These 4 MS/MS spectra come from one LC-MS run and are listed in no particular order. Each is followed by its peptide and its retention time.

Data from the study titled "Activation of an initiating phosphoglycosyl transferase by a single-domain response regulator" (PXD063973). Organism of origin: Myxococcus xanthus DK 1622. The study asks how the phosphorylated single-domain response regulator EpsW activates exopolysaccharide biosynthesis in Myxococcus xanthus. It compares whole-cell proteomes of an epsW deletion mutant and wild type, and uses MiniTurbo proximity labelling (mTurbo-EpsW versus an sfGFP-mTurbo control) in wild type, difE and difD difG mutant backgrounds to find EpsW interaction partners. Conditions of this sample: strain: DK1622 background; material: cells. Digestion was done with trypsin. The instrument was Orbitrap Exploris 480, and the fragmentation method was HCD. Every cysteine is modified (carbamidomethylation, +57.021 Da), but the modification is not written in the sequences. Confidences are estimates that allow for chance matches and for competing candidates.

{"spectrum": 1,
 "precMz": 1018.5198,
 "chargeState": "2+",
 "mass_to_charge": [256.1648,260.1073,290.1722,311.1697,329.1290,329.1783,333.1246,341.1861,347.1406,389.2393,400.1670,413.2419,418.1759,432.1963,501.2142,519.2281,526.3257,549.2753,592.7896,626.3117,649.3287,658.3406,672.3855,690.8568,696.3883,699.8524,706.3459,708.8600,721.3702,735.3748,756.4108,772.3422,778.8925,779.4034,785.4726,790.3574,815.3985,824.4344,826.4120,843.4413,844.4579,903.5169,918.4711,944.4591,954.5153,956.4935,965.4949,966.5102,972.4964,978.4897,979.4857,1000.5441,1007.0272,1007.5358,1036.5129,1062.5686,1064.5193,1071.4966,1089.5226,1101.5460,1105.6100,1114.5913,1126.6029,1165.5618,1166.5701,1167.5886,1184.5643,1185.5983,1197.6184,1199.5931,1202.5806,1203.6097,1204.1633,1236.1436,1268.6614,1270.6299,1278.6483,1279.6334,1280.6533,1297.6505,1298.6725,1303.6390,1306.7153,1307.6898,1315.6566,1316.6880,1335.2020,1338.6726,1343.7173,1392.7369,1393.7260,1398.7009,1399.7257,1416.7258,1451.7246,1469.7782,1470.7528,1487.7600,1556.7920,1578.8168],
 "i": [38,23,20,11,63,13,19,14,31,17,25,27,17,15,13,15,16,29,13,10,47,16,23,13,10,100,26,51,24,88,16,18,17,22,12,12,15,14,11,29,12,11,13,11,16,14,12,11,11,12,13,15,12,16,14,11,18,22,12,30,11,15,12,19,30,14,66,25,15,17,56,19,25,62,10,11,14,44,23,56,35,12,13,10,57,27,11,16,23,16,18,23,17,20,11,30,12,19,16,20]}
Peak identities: {"290.1722": "y3", "329.1290": "internal-CVS-H2O", "333.1246": "internal-TAC", "347.1406": "internal-CVS", "389.2393": "y4", "413.2419": "b4", "418.1759": "internal-ACVS", "432.1963": "internal-TACV", "526.3257": "b5", "549.2753": "y5", "696.3883": "b7-H2O", "843.4413": "b8", "972.4964": "b9", "1064.5193": "y10", "1101.5460": "b10", "1184.5643": "b11-H2O", "1202.5806": "b11", "1297.6505": "b12-H2O", "1315.6566": "b12", "1398.7009": "b13-H2O", "1416.7258": "b13", "1487.7600": "b14"}
Top hit: LLGELTSEEETITACVSAL
Assignment confidence: 0.90
Recorded at 40.1 min

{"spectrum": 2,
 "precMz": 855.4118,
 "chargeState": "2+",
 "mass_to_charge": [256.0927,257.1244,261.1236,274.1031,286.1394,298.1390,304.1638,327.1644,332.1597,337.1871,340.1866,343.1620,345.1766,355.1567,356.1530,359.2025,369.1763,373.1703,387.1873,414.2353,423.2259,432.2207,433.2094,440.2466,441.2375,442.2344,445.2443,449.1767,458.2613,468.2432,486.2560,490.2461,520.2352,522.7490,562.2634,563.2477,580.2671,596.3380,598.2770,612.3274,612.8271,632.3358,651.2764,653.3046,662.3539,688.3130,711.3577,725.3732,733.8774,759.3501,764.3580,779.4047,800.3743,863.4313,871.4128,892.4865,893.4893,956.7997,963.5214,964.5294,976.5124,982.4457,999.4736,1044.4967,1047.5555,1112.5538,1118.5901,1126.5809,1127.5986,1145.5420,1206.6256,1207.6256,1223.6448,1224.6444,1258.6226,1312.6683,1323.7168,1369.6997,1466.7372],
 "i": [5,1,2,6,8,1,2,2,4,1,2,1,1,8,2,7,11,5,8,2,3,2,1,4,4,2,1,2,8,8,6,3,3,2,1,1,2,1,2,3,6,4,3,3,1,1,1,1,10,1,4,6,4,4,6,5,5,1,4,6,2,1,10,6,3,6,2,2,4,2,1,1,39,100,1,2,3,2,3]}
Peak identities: {"359.2025": "y3", "490.2461": "y4", "580.2671": "b6-H2O", "598.2770": "b6", "653.3046": "y5", "711.3577": "b7", "725.3732": "y13-NH3^2+", "733.8774": "y13^2+", "800.3743": "y6", "871.4128": "y7", "982.4457": "y8-NH3", "999.4736": "y8", "1112.5538": "y9", "1207.6256": "y10-H2O", "1312.6683": "y11", "1369.6997": "y12", "1466.7372": "y13"}
Top hit: ENPGSLIQAFYMPSR
Assignment confidence: 0.90
Recorded at 34.7 min

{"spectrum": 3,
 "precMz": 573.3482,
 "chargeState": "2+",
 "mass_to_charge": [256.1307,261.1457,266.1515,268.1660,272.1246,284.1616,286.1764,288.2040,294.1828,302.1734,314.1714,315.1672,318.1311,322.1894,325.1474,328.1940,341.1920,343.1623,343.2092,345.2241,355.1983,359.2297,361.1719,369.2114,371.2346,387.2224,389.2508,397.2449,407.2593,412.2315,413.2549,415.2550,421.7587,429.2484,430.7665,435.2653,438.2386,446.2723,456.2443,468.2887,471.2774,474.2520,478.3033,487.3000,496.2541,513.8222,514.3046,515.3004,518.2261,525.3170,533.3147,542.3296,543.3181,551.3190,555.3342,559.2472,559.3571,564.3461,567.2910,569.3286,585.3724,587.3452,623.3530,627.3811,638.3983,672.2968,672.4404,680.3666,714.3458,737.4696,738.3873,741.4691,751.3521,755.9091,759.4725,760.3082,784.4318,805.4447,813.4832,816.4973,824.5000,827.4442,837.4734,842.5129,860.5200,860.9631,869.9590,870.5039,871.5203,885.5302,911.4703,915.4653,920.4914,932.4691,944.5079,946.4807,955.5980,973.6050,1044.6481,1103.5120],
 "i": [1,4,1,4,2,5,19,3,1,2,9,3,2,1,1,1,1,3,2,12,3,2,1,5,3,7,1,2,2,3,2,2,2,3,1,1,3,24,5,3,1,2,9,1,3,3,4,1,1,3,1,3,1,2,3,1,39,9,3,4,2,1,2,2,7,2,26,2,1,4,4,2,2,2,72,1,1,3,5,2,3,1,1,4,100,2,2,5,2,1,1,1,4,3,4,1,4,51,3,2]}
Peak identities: {"268.1660": "b3-H2O", "284.1616": "internal-LTS-H2O", "286.1764": "b3", "288.2040": "y2", "302.1734": "internal-LTS", "328.1940": "y3-NH3", "345.2241": "y3", "359.2297": "a4", "369.2114": "b4-H2O", "371.2346": "y7-H2O^2+", "387.2224": "b4", "415.2550": "internal-LTSL", "421.7587": "y8-H2O^2+", "429.2484": "y4-NH3", "430.7665": "y8^2+", "446.2723": "y4", "456.2443": "b5-H2O", "474.2520": "b5", "478.3033": "y9-H2O^2+", "513.8222": "y10-H2O^2+", "542.3296": "y5-NH3", "559.3571": "y5", "564.3461": "precursor-H2O^2+", "569.3286": "b6-H2O", "587.3452": "b6", "672.4404": "y6", "741.4691": "y7-H2O", "759.4725": "y7", "842.5129": "y8-H2O", "860.5200": "y8", "955.5980": "y9-H2O", "973.6050": "y9", "1044.6481": "y10"}
Top hit: TALTSLLTGIR
Assignment confidence: 0.99
Recorded at 33.9 min

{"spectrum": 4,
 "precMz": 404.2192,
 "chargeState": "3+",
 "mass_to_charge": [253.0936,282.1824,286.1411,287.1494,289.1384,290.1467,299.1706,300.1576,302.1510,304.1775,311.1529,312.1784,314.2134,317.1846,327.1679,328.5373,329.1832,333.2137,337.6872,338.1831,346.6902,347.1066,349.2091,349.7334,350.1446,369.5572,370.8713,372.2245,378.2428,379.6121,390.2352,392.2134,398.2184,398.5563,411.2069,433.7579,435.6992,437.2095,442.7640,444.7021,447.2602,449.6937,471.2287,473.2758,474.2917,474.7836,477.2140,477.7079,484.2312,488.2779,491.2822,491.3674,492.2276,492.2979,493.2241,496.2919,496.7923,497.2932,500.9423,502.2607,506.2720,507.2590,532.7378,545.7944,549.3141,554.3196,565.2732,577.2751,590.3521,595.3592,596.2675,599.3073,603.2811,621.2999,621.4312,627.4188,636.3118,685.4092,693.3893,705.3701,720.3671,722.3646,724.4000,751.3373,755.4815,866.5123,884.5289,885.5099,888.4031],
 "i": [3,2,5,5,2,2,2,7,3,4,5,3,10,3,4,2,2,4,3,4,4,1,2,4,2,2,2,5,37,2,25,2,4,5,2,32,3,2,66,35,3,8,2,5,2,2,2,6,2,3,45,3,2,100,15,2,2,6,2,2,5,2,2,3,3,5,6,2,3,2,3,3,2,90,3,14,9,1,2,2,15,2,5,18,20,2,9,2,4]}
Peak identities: {"287.1494": "b2-NH3", "302.1510": "b5-H2O^2+", "304.1775": "b2", "311.1529": "b5^2+", "333.2137": "y3", "372.2245": "y4-H2O", "390.2352": "y4", "398.2184": "precursor-H2O^3+", "398.5563": "precursor-H2O^3+ iso1", "411.2069": "b7^2+", "473.2758": "y5-H2O", "491.2822": "y5", "506.2720": "b4", "590.3521": "y6", "603.2811": "b5-H2O", "621.2999": "b5", "705.3701": "y7", "720.3671": "b6"}
Top hit: FRTTDVTGSVK
Assignment confidence: 0.99
Recorded at 14.0 min